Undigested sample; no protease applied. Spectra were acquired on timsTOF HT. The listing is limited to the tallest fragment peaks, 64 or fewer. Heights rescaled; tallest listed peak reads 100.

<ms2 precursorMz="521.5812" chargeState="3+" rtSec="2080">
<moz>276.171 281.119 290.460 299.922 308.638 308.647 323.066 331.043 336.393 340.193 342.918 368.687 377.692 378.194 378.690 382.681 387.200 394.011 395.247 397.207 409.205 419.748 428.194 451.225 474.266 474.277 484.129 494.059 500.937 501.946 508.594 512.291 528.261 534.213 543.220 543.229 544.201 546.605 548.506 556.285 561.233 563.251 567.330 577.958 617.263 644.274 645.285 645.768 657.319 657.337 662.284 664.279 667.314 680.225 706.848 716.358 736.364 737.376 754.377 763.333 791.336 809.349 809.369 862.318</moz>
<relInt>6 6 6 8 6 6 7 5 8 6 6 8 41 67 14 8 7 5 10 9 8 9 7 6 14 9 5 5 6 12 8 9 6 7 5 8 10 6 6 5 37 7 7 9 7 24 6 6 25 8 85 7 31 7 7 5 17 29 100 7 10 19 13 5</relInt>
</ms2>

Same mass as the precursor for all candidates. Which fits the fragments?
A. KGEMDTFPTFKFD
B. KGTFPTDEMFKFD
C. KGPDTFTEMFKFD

A: KGEMDTFPTFKFD.

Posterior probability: 0.99
Peak labels: 276.171: internal-FK, 281.119: b5^2, 368.687: y6-H2O^2, 377.692: y6^2, 409.205: y3, 428.194: b4-H2O, 451.225: y7^2, 543.220: b5-H2O, 544.201: b5-NH3, 556.285: y4, 561.233: b5, 644.274: b6-H2O, 657.319: y5, 662.284: b6, 736.364: y6-H2O, 754.377: y6, 791.336: b7-H2O, 809.349: b7